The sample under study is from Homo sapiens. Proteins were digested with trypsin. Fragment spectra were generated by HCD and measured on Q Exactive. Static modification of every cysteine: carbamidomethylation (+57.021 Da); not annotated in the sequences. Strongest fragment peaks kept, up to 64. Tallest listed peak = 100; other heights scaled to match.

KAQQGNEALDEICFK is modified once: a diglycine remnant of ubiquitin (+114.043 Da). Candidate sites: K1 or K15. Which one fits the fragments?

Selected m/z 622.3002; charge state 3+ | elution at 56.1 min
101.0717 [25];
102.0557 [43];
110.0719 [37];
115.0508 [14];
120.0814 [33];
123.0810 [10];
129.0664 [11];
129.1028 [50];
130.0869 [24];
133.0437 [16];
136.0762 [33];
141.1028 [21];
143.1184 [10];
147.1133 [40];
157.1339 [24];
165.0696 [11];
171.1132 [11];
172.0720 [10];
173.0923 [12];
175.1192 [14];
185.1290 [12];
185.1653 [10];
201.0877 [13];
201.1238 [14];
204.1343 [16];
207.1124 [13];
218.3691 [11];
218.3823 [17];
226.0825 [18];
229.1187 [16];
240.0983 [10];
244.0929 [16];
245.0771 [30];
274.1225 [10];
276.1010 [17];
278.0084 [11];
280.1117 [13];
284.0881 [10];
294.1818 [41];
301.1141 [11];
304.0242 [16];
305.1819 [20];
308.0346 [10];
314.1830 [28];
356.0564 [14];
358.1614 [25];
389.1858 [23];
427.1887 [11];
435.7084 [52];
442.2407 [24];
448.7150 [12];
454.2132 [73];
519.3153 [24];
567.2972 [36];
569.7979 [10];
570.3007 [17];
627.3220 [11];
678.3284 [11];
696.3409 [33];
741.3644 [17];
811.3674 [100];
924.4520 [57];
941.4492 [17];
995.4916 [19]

A modification at K1 accounts for y3 at 454.2132, y6 at 811.3674 and y7 at 924.4520, whereas one at K15 does not. The location is K1: K(+114.04)AQQGNEALDEICFK.

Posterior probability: 0.99
Fragment ions:
101.07,Imm-Q
102.06,Imm-E
120.08,Imm-F
129.10,y1-H2O
130.09,y1-NH3
133.04,Imm-C(cam)
147.11,y1
157.13,internal AL-CO
172.07,internal GN
173.09,internal EA-CO
185.13,internal AL
201.09,internal EA
201.12,internal LD-CO
226.08,internal NE-H2O
229.12,internal LD
244.09,internal NE
245.08,internal DE
274.12,internal IC
294.18,y2
301.11,internal GNE
314.18,b2
358.16,internal LDE
435.71,b7++
442.24,b3
454.21,y3
567.30,y4
570.30,b4
627.32,b5
678.33,y5-H2O
696.34,y5
741.36,b6
811.37,y6
924.45,y7
941.45,b8
995.49,y8